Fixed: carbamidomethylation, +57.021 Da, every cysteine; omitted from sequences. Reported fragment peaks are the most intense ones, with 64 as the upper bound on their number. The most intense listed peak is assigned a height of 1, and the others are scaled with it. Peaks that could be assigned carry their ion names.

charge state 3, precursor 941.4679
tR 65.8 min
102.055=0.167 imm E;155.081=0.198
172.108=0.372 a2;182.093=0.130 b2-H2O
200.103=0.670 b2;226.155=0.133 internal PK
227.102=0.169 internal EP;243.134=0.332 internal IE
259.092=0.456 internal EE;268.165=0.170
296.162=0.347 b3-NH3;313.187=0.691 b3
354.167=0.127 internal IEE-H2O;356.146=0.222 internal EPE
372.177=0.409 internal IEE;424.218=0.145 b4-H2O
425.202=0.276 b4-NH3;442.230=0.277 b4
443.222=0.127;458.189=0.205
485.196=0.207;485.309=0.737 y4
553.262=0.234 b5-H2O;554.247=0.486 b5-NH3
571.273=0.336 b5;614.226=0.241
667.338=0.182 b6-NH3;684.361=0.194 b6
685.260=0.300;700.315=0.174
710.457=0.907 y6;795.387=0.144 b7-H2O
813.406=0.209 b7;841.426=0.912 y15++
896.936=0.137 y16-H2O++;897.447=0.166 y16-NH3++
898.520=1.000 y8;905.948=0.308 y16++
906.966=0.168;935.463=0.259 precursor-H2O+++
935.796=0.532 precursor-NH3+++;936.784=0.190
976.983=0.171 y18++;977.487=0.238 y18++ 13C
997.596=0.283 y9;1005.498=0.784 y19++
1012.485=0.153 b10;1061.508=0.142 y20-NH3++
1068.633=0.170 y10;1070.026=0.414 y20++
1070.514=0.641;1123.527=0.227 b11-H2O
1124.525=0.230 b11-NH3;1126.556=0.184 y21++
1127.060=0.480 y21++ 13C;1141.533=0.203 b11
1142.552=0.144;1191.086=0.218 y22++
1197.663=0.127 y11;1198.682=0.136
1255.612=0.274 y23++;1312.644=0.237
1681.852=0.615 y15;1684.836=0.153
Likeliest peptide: QAIEELEGAAEPEEEEAVGMPKPLQK (prob. 99%)
Monoisotopic mass: 2821.3692 Da; Mass error: +4.5 ppm; Explained intensity: 83%; Observed mass: 2821.382 Da

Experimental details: Species of origin: Homo sapiens. Digested with trypsin. The fragmentation method was HCD.